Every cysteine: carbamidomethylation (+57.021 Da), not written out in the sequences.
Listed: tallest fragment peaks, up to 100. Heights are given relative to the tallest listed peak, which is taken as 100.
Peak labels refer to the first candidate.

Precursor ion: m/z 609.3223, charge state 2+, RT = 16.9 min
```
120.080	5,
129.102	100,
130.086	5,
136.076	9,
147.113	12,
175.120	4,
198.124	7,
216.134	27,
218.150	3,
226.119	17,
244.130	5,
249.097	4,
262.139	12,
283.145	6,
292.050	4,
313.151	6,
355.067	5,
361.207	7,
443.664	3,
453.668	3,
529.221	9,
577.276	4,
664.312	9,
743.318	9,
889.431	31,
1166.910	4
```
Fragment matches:
y1-H2O	129.102
y8	889.431
y1	147.113
y2	262.139
internal PQSSE	529.221
y6	664.312
y3	361.207
internal PQS	313.151
y2-H2O	244.130
y1-NH3	130.086
y5	577.276
Candidates, best first:
1. LSKPQSSEVDK [very high]
Modified residues: none
Molecular formula: C51H88N14O20
Monoisotopic mass: 1216.6299 Da
Precursor error: +0.1 ppm
Source protein: O-antigen chain length determinant (wzz, B4F1Q0)
Measured neutral mass: 1216.630 Da
Order not shown by the fragments: L1-K3, P4-Q5, S7-E8

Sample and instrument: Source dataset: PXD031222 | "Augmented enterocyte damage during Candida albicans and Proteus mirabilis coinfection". Species listed for the study: Candida albicans and Proteus mirabilis HI4320. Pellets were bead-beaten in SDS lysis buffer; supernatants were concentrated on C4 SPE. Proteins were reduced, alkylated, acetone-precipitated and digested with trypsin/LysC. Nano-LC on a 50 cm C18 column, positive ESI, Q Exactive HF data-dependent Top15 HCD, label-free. Recorded for this sample: strain: HI4320; medium: KBM cell culture medium; treatment: none (unconditioned medium); time: 5 h. The peptides result from digestion with trypsin. Measured on Q Exactive HF.